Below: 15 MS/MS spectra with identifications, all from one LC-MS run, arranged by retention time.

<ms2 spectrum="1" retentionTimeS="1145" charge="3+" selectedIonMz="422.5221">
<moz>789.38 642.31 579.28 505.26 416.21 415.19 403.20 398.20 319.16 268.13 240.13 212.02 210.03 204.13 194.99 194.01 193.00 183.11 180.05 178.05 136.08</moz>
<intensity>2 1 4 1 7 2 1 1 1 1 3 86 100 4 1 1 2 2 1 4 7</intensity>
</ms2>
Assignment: AC(cam)ATGYHC(cam)AVR
Confidence in the match: 90%
Mass error: +0.3 ppm
Bonds covered: 3 of 10
Species: Chlamydomonas reinhardtii
Annotation: y4 505.26, y5 642.31, y6(2+) 403.20, Imm-Y 136.08

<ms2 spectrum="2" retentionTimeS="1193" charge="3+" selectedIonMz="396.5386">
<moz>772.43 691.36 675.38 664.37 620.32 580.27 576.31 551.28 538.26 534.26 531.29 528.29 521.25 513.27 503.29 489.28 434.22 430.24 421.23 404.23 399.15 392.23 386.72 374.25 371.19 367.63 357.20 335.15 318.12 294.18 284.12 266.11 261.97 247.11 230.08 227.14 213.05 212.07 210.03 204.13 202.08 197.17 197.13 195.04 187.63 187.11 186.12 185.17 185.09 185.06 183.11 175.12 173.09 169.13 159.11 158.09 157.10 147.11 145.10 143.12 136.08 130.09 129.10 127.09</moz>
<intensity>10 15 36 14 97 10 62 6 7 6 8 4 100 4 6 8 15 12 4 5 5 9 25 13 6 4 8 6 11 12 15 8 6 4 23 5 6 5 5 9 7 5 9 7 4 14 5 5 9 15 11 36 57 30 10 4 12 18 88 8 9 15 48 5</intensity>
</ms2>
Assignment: DNVSPVSDAKR
Confidence in the match: 99%
Mass error: -0.2 ppm
Bonds covered: 8 of 10
Species: Chlamydomonas reinhardtii
Annotation: y1 175.12, y3 374.25, y3(2+) 187.63, y4 489.28, y5 576.31, y6 675.38, y7 772.43, y7(2+) 386.72, y8(2+) 430.24, b2 230.08, y1-NH3 158.09, y8-H2O(2+) 421.23, b2-H2O 212.07, b2-NH3 213.05, b4-NH3 399.15, a2 202.08, int. SPVS 371.19

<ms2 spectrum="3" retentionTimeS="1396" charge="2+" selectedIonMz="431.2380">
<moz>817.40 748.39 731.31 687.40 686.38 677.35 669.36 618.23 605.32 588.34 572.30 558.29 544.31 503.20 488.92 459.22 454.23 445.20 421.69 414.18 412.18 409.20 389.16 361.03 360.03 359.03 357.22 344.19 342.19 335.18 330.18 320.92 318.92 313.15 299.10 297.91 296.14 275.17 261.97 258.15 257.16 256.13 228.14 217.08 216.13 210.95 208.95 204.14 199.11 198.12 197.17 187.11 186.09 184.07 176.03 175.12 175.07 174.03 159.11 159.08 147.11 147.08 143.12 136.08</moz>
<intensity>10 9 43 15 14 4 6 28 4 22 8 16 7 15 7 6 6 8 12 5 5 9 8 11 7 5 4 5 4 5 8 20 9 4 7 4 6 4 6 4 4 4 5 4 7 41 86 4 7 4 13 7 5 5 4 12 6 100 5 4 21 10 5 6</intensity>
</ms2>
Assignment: SSVAELQK
Confidence in the match: 90%
Mass error: +1.3 ppm
Bonds covered: 4 of 7
Annotation: y1 147.11, y2 275.17, y5 588.34, y6 687.40, b2 175.07, y2-H2O 257.16, y2-NH3 258.15, b3-H2O 256.13, a2 147.08

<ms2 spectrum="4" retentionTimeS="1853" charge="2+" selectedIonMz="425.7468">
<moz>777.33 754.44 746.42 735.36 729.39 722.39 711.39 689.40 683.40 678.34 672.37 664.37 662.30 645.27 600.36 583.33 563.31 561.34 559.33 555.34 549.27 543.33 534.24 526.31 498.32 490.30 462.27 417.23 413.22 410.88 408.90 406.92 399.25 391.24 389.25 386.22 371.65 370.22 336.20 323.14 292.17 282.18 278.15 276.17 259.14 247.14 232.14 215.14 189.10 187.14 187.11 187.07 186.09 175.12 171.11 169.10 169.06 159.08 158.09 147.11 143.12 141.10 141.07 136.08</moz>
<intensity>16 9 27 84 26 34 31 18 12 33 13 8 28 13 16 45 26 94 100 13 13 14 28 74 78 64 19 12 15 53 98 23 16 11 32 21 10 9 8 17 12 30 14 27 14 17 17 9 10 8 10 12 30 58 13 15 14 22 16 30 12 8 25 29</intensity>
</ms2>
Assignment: KYPALMK
Confidence in the match: 99%
Mass error: +0.9 ppm
Bonds covered: 6 of 6
Species: Chlamydomonas reinhardtii
Annotation: y1 147.11, y2 278.15, y3 391.24, y4 462.27, y5 559.33, y6 722.39, b2 292.17, b5-H2O 555.34, prec-NH3(2+) 417.23, Imm-Y 136.08

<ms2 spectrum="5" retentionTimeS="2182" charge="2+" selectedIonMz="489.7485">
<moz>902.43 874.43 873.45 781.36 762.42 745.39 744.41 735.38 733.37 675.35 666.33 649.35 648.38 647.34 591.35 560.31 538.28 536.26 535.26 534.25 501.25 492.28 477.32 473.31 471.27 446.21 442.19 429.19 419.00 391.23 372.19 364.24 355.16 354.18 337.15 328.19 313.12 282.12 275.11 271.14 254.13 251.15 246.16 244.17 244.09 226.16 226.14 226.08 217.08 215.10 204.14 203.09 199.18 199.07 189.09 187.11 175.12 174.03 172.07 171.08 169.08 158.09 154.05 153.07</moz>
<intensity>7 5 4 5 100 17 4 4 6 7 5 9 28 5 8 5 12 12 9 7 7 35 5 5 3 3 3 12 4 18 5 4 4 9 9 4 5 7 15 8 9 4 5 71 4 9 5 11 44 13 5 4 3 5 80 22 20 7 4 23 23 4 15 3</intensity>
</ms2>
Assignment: SENGVTFPK
Confidence in the match: 99%
Mass error: +0.6 ppm
Bonds covered: 6 of 8
Species: Chlamydomonas reinhardtii
Annotation: y2 244.17, y3 391.23, y4 492.28, y5 591.35, y6 648.38, y7 762.42, b2 217.08, y2-H2O 226.16, y7-H2O 744.41, y7-NH3 745.39, y8-H2O 873.45, y8-NH3 874.43, b2-H2O 199.07, b3-H2O 313.12, a2 189.09, int. NG 172.07, int. EN-H2O 226.08, int. EN 244.09, int. NGV 271.14, int. NGVT 372.19

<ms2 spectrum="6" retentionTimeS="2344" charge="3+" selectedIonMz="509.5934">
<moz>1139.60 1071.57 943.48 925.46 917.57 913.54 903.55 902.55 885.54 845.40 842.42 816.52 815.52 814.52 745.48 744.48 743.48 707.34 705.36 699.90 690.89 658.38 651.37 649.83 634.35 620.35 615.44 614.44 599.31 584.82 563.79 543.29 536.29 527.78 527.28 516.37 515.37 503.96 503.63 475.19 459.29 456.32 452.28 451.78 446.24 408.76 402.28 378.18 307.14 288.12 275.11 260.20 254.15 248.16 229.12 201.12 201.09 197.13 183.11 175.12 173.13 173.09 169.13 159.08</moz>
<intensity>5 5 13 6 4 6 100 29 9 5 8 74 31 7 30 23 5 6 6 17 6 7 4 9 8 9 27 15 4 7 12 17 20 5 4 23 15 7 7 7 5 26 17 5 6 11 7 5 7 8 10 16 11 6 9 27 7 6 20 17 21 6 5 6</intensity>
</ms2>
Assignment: LDTAGVQHEVVAC(cam)K
Confidence in the match: 90%
Mass error: +1.6 ppm
Bonds covered: 8 of 13
Species: Chlamydomonas reinhardtii
Annotation: y2 307.14, y3 378.18, y6 705.36, y7 842.42, y10(2+) 563.79, y11(2+) 599.31, y12(2+) 649.83, y13(2+) 707.34, b2 229.12, a2 201.12

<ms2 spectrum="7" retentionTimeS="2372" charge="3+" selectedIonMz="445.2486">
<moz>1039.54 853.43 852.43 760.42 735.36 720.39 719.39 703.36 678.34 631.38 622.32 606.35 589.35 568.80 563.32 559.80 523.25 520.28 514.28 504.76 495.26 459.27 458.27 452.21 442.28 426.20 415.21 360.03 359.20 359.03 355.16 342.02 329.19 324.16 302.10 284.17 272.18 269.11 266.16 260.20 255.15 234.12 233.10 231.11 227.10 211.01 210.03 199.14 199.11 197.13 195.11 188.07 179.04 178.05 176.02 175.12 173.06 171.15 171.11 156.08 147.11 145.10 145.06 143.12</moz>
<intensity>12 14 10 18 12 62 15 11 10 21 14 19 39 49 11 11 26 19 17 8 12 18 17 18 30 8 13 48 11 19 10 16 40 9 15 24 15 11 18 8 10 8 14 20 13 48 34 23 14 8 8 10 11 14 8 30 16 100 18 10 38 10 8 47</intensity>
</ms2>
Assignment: VVPPEQAVVMHK
Confidence in the match: 90%
Mass error: +1.2 ppm
Bonds covered: 5 of 11
Species: Chlamydomonas reinhardtii
Annotation: y1 147.11, y2 284.17, y3 415.21, y4 514.28, b2 199.14, y2-H2O 266.16, a2 171.15

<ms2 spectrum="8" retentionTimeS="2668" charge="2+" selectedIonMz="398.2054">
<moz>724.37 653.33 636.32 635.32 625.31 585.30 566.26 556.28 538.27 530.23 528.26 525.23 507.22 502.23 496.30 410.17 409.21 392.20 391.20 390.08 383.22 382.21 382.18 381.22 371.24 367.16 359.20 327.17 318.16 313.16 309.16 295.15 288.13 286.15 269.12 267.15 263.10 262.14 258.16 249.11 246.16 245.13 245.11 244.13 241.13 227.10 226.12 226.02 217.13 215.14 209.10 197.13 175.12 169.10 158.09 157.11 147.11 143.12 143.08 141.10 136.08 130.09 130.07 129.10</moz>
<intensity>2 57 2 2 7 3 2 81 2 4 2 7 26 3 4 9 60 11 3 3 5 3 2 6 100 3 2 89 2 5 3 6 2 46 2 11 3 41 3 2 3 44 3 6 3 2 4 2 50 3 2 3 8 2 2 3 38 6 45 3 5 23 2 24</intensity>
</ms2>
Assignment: AAPFFDK
Confidence in the match: 99%
Mass error: -0.1 ppm
Bonds covered: 6 of 6
Species: Chlamydomonas reinhardtii
Annotation: y1 147.11, y2 262.14, y3 409.21, y4 556.28, y5 653.33, y5(2+) 327.17, y6 724.37, b2 143.08, y1-H2O 129.10, y1-NH3 130.09, y2-H2O 244.13, y2-NH3 245.11, y3-H2O 391.20, y4-H2O 538.27, y5-H2O 635.32, y5-H2O(2+) 318.16, int. AP-CO 141.10, int. AP 169.10, int. PF-CO 217.13, int. PF 245.13, int. FD 263.10, int. FF-CO 267.15, int. FF 295.15, int. PFF 392.20, int. FFD 410.17, int. PFFD 507.22

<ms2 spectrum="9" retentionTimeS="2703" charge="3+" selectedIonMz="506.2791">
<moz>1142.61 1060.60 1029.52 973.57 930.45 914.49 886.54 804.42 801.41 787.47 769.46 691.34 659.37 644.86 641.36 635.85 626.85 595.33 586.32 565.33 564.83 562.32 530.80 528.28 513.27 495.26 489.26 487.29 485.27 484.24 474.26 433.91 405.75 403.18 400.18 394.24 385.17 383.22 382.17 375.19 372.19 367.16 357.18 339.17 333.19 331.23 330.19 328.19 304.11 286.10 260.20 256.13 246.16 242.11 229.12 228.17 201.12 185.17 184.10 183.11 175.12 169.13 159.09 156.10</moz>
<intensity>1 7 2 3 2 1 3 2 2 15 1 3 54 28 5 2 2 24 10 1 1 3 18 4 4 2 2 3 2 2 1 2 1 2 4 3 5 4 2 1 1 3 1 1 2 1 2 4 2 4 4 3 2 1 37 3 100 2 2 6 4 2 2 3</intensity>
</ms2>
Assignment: DLVESSVKPGSSALK
Confidence in the match: 99%
Mass error: +0.7 ppm
Bonds covered: 10 of 14
Species: Chlamydomonas reinhardtii
Annotation: y2 260.20, y3 331.23, y6 562.32, y7 659.37, y7(2+) 330.19, y8 787.47, y8(2+) 394.24, y9 886.54, y10 973.57, y10(2+) 487.29, y11 1060.60, y11(2+) 530.80, y12(2+) 595.33, y13(2+) 644.86, b2 229.12, b3 328.19, y7-H2O 641.36, y8-H2O 769.46, y12-H2O(2+) 586.32, y13-H2O(2+) 635.85, a2 201.12, int. VK 228.17, int. PGS 242.11, int. ESS-H2O 286.10, int. ESS 304.11, int. PGSSA 400.18, int. VESS 403.18, int. PGSSAL 513.27

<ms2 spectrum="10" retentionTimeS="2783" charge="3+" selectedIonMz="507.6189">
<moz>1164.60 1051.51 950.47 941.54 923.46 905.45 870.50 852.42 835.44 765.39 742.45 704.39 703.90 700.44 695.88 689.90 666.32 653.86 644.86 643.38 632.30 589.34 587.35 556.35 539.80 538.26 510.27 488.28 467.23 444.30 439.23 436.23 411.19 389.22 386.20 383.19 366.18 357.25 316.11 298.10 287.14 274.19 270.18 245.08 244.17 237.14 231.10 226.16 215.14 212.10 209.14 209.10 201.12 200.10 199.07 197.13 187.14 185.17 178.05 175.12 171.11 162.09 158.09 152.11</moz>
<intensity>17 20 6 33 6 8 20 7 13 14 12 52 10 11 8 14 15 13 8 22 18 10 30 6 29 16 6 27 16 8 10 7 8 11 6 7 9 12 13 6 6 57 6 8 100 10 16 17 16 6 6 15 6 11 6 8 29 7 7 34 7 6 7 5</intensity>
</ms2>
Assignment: ITEVHAQVSAQLPK
Confidence in the match: 99%
Mass error: -0.6 ppm
Bonds covered: 11 of 13
Species: Chlamydomonas reinhardtii
Annotation: y2 244.17, y3 357.25, y5 556.35, y6 643.38, y7 742.45, y8 870.50, y9 941.54, y10(2+) 539.80, y11(2+) 589.34, y12(2+) 653.86, y13(2+) 704.39, b2 215.14, b11 1164.60, y2-H2O 226.16, y12-H2O(2+) 644.86, b2-H2O 197.13, b10-NH3(2+) 510.27, a2 187.14, int. AQ 200.10, int. HA 209.10, int. VH-CO 209.14, int. TE 231.10, int. VH 237.14, int. SAQ 287.14, int. EVH 366.18, int. AQVS 386.20, int. VHAQ 436.23, int. TEVH 467.23

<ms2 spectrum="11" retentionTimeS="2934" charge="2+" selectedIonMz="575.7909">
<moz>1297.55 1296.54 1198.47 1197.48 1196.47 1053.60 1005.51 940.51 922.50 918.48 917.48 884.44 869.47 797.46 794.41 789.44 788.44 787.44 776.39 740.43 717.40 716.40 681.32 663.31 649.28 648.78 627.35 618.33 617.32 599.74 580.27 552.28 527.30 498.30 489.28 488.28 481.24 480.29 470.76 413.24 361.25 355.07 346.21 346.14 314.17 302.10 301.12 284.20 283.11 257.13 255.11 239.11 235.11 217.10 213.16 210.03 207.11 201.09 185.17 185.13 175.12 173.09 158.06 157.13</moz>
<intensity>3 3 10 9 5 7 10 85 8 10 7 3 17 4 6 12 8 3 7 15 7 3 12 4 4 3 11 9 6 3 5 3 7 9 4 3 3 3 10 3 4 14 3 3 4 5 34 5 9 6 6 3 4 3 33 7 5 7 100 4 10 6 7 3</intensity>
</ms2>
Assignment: FSEAVEAIER
Confidence in the match: 90%
Mass error: +0.6 ppm
Bonds covered: 6 of 9
Species: Chlamydomonas reinhardtii
Annotation: y1 175.12, y4 488.28, y5 617.32, y6 716.40, y7 787.44, b2 235.11, b2-H2O 217.10, b3-H2O 346.14, a2 207.11

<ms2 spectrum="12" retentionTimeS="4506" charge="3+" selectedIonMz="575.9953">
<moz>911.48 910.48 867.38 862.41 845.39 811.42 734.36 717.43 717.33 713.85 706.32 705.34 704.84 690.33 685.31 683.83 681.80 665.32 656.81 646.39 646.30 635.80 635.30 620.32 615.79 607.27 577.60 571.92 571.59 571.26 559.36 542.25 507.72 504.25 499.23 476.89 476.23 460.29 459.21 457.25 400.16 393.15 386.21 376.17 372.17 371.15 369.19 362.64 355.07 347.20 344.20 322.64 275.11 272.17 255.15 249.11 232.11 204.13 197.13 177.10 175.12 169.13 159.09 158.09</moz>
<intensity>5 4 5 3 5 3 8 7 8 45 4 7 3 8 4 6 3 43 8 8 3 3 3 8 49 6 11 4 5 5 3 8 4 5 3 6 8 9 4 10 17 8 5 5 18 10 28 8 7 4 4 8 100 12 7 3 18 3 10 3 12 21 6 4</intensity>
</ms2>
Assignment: GVMLTHTAVVASVITAR
Confidence in the match: 90%
Mass error: +1.9 ppm
Bonds covered: 8 of 16
Species: Chlamydomonas reinhardtii
Annotation: y1 175.12, y3 347.20, y4 460.29, y5 559.36, y6 646.39, y7 717.43, b8 811.42, b9 910.48, y1-NH3 158.09, b9 iso1 911.48

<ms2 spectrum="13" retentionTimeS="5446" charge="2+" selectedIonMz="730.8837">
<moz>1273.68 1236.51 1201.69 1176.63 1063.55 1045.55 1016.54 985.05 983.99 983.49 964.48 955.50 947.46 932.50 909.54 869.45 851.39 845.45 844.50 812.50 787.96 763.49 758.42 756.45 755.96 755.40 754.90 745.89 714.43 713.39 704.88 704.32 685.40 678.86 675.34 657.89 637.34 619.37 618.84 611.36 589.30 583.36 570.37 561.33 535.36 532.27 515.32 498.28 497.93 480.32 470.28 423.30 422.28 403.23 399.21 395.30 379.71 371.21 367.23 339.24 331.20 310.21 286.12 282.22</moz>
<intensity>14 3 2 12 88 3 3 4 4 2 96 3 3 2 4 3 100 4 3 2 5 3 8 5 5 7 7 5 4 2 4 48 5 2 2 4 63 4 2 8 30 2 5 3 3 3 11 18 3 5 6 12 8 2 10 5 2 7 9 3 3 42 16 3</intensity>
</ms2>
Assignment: GMPIVIFNGELDR
Confidence in the match: 90%
Mass error: +2.4 ppm
Bonds covered: 7 of 12
Species: Chlamydomonas reinhardtii
Annotation: y3 403.23, y4 532.27, y5 589.30, b3 286.12, b4 399.21, b5 498.28, b6 611.36, a4 371.21, a5 470.28, a6 583.36

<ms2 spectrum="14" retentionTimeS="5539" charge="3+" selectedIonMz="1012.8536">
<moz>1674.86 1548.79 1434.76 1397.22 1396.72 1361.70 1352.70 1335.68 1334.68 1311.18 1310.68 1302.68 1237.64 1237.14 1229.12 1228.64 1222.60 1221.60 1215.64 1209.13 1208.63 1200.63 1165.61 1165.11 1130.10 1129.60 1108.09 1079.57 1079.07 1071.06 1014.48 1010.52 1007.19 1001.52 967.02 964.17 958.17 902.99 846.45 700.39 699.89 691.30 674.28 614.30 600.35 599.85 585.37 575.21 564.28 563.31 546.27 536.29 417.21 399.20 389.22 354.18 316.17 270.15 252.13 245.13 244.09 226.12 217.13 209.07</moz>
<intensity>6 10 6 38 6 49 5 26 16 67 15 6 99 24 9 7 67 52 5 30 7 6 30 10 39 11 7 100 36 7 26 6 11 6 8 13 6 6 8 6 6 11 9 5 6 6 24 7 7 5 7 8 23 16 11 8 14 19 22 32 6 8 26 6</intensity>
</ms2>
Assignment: FPATFGSATPQQLYEAENTIREPSLIR
Confidence in the match: 90%
Mass error: +1.2 ppm
Bonds covered: 11 of 26
Species: Chlamydomonas reinhardtii
Annotation: y5 585.37, y10(2+) 599.85, y12(2+) 699.89, y18(2+) 1079.07, y19(2+) 1129.60, y20(2+) 1165.11, y21(2+) 1208.63, y22(2+) 1237.14, y23(2+) 1310.68, y25(2+) 1396.72, b2 245.13, b3 316.17, b4 417.21, b5 564.28, y22-NH3(2+) 1228.64, y24-NH3(2+) 1352.70, b4-H2O 399.20, b5-H2O 546.27, a2 217.13, a4 389.22, a5 536.29, prec-NH3(3+) 1007.19, int. PAT-H2O 252.13, int. PAT 270.15, int. PQQ 354.18, y10(2+) iso1 600.35, y12(2+) iso1 700.39

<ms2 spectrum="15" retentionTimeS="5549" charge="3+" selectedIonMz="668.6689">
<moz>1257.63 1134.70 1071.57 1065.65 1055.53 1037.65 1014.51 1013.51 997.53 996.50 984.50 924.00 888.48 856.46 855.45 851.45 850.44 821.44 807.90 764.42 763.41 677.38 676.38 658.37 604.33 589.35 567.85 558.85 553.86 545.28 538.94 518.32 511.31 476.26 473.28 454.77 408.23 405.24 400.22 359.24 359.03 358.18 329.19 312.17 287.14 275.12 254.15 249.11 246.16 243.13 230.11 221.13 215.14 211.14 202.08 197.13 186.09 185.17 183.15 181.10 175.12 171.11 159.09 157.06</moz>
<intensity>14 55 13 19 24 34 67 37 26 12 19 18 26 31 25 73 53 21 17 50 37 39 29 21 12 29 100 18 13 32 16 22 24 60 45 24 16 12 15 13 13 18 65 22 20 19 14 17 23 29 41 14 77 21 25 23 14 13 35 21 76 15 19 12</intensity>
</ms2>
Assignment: ELFPLM(ox)TTAYYIHNFK
Confidence in the match: 90%
Mass error: -0.7 ppm
Bonds covered: 9 of 15
Species: Chlamydomonas reinhardtii
Annotation: y3 408.23, y4 545.28, y5 658.37, y6 821.44, y7 984.50, y8 1055.53, y10 1257.63, y13(2+) 807.90, y13(3+) 538.94, b2 243.13, a2 215.14

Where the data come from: The analysed material came from Chlamydomonas reinhardtii. Mildly lysed cells crosslinked with DMTMM, thylakoids purified and separated by BN-PAGE; LHL4 bands excised, re-crosslinked, in-gel digested; 180 min LC gradient, Orbitrap Exploris 480, stepped HCD, charge 3-8. Enzyme used for proteolysis: trypsin. Analysis was carried out on Orbitrap Exploris 480.